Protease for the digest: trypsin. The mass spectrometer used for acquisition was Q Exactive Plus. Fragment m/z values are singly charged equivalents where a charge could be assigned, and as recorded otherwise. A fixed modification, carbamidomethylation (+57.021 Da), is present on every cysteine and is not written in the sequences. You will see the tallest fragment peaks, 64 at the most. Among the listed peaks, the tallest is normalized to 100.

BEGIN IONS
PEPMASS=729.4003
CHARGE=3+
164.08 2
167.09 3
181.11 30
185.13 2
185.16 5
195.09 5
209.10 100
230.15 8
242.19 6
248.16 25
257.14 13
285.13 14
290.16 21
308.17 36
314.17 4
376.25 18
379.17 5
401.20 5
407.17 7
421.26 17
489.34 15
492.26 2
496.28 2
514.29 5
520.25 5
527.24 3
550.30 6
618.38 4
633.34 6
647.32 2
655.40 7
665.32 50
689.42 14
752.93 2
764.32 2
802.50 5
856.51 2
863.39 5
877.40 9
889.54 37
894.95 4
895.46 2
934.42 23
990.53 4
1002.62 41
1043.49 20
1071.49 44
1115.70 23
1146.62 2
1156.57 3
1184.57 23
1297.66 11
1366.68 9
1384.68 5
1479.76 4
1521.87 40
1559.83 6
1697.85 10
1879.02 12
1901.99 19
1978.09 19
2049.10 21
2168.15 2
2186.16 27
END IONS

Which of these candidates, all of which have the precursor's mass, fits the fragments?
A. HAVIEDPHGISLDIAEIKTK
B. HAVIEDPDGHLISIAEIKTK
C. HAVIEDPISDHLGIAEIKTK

B, sequence HAVIEDPDGHLISIAEIKTK.

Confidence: very high, 99%
Labelled peaks: internal-GH-CO (167.09); a2 (181.11); internal-IA (185.13); internal-GH (195.09); b2 (209.10); y2-H2O (230.15); internal-IK (242.19); y2 (248.16); b3-H2O (290.16); b3 (308.17); internal-IAE (314.17); y3 (376.25); internal-SIAE (401.20); internal-PDGH (407.17); b4 (421.26); y4 (489.34); internal-PDGHL (520.25); b10-H2O 2+ (527.24); b5 (550.30); y5 (618.38); internal-PDGHLI (633.34); b6-H2O (647.32); y12 2+ (655.40); b6 (665.32); y6 (689.42); y7 (802.50); b8 (877.40); y8 (889.54); b9 (934.42); y9 (1002.62); a10 (1043.49); b10 (1071.49); y10 (1115.70); a11 (1156.57); b11 (1184.57); b12 (1297.66); b13-H2O (1366.68); b13 (1384.68); b14-H2O (1479.76); y14 (1521.87); b16 (1697.85); y17 (1879.02); y18 (1978.09)